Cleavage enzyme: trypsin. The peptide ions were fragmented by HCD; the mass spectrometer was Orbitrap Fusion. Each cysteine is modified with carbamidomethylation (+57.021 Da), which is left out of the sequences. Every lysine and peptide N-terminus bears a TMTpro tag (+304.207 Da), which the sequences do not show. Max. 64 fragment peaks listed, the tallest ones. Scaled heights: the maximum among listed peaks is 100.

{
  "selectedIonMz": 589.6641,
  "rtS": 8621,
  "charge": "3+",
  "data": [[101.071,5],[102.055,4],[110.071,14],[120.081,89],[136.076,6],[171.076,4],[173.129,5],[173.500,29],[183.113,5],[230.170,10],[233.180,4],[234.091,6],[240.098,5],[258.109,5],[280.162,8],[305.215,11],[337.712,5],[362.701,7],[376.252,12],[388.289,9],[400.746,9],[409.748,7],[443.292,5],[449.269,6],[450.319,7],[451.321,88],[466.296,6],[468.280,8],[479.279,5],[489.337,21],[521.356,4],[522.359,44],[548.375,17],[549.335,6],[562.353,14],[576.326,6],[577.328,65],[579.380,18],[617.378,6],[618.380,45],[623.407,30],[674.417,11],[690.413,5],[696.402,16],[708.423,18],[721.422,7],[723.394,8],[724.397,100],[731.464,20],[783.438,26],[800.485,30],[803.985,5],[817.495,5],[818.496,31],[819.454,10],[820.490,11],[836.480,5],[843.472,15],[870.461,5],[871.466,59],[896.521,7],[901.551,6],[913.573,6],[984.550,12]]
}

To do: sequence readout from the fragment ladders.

The neutral mass calculated from the precursor m/z 589.6641 and charge 3+ is 1765.970 Da.

y series from the C-terminal end, starting value H2O + H+ (19.018):
y1 451.321: +432.303 = K(+304.21)
y2 522.359: +71.038 = A
y3 623.407: +101.048 = T
y4 783.438: +160.031 = C(+57.02)
y5 896.521: +113.083 = L/I
Subtract the last y ion from the whole peptide (MH+): 870.46 = a gap (residues unknown)

Here is the b series, read from the N-terminus and starting from a proton (1.007):
b2 449.269: +448.262 = a gap that may be G + S, after taking off the terminal +304.21 (this step gives no order)
b3 577.328: +128.059 = Q
b4 724.397: +147.069 = F
b5 871.466: +147.069 = F
b6 984.550: +113.084 = L/I

The steps fix {448.262}QFFLCTAK, where a mass stands for residues that they leave open. I and L are not distinguished.

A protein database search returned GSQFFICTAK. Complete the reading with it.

[+304.2071]-GS weighs 448.261, for the gap of 448.262.
Total: 1765.968 Da calculated, 1765.970 Da from the precursor.

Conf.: high, 99%
Assignments:
451.321 y1
522.359 y2
623.407 y3
783.438 y4
896.521 y5
449.269 b2
577.328 b3
724.397 b4
871.466 b5
984.550 b6
549.335 a3
696.402 a4
843.472 a5
101.071 immonium Q
120.081 immonium F
305.215 intact tag